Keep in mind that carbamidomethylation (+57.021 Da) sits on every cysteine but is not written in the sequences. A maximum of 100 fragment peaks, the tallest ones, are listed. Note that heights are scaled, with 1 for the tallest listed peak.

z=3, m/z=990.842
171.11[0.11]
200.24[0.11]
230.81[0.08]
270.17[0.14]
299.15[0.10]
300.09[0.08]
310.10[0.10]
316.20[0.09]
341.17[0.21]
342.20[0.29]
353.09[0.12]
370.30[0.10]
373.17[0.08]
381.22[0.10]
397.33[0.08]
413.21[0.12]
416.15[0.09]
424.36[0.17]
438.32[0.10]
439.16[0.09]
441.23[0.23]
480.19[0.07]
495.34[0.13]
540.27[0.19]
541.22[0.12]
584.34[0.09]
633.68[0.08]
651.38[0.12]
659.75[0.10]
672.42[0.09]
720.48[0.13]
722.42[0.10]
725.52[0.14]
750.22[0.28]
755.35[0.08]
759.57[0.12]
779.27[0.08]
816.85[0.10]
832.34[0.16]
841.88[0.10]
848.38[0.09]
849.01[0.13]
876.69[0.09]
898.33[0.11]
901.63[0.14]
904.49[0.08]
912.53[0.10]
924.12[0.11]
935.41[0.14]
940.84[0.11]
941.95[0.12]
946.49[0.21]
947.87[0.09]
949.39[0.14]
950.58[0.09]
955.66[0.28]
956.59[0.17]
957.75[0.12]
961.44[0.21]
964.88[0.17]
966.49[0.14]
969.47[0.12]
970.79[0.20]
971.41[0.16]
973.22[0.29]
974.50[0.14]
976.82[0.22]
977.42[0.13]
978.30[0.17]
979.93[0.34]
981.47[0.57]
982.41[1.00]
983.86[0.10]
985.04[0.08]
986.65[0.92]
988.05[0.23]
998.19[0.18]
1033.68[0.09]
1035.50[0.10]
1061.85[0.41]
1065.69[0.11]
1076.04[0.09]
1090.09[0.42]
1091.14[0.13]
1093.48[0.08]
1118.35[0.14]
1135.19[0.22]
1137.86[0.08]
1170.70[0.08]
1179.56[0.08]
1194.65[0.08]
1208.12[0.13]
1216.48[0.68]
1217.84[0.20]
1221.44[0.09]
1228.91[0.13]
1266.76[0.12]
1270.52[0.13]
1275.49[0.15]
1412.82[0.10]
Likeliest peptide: VAAQAVPVIGALGGAAVNAAFMDHFQSMAR (confidence 0.90)
Modified residues: none
Chemical formula: C131H208N38O37S2
Calculated monoisotopic mass: 2969.5004 Da
Bond coverage: 8 of 29
Species: Methylorubrum extorquens
Observed mass: 2969.504 Da
Order not fixed by the main ion series: V1-A2, A3-A5, P7-V8, G10-L12, G14-A15, A16-R30
Fragment annotation: 171.11 b2+, 370.30 b4+ or y6++, 441.23 b5+, 540.27 b6+, 848.38 y15++, 912.53 y17++, 940.84 y18++, 981.47 b22-H2O++, 1061.85 y21++, 1118.35 y22++, 1216.48 y24++

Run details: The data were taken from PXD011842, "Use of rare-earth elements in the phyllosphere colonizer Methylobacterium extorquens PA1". Material from Methylorubrum extorquens PA1 was analysed. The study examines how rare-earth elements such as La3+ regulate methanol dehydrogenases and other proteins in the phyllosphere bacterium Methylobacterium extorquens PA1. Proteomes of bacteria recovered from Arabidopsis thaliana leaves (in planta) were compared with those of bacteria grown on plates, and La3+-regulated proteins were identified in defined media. Recorded for this sample: strain: PA1; material: bacterial cells; setting: in planta (Arabidopsis thaliana phyllosphere). Digestion: trypsin. Acquired on Orbitrap Fusion with HCD. MS2 resolution: low (0.5 m/z tolerance).